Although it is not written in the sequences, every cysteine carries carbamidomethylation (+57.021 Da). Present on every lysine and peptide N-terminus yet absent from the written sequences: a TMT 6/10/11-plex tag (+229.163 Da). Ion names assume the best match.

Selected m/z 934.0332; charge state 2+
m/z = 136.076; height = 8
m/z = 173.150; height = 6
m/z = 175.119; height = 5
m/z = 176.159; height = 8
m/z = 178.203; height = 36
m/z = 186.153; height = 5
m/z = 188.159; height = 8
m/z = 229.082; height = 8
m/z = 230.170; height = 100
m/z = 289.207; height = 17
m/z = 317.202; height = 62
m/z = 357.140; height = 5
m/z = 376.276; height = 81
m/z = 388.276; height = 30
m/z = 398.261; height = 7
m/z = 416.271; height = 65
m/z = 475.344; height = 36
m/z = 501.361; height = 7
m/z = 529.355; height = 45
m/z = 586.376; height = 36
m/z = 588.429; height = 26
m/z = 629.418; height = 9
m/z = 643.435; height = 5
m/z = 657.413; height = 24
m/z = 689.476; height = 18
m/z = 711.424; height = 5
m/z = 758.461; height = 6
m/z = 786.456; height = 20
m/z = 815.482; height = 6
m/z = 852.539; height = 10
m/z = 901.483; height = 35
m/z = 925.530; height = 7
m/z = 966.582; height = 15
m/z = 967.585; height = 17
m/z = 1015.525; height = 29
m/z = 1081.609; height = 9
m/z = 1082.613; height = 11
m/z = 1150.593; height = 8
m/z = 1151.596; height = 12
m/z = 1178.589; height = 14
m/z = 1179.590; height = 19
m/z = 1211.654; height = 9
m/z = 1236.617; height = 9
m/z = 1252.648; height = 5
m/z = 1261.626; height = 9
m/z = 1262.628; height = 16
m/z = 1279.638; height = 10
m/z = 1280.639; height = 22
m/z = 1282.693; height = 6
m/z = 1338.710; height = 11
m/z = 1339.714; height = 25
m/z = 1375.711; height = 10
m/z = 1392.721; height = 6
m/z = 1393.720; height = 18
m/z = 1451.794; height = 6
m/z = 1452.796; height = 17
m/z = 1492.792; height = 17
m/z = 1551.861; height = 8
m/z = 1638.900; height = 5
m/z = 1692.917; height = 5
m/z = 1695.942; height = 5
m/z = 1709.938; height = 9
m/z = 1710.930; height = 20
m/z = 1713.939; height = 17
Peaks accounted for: immonium Y (136.076) | whole tag (230.170) | a1+ (289.207) | b1+ (317.202) | y1+ (376.276) | a2+ (388.276) | b2-H2O+ (398.261) | b2+ (416.271) | y2+ (475.344) | a3+ (501.361) | b3+ (529.355) | b4+ (586.376) | y3+ (588.429) | a5+ (629.418) | b5+ (657.413) | y4+ (689.476) | a6+ (758.461) | b6+ (786.456) | y5+ (852.539) | b7+ (901.483) | y6+ (966.582) | y6+ iso1 (967.585) | b8+ (1015.525) | y7+ (1081.609) | y7+ iso1 (1082.613) | a9+ (1150.593) | b9+ (1178.589) | b9+ iso1 (1179.590) | b10-H2O+ (1261.626) | b10+ (1279.638) | y10+ (1338.710) | b11+ (1392.721) | y11+ (1451.794)
Best match: SVLGAEDNYTLVK
Estimated probability: 0.99
Lower-ranked matches: none
Mods: only the fixed ones | Elemental formula: C78[13C]8H141N17[15N]2O26 | Error: +0.8 ppm | Explained intensity: 70% | Bond coverage: 12 of 12 | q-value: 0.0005 | From protein: Methionine--tRNA ligase, cytoplasmic (Mars1, Q68FL6) | Residues: 569-581 | Species: Mus musculus | Precursor neutral mass: 1866.052 Da | Specificity: one end was not made by the enzyme | Stretches of unproven order: none

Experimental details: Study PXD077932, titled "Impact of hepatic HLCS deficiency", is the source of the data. The sample derives from Mus musculus. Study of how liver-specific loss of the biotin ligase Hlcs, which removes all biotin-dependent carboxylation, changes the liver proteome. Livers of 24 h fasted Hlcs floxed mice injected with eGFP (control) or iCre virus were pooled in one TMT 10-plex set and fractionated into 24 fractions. Sample conditions: run type: fraction series; material: liver; genotype: Hlcs floxed; time: 24 h fasted; tmt mix: eGFP-injected control and iCre-injected Hlcs liver knockout; fraction: 5. The sample was digested using trypsin. Fragmentation was carried out by HCD, with Orbitrap Fusion Lumos as the instrument.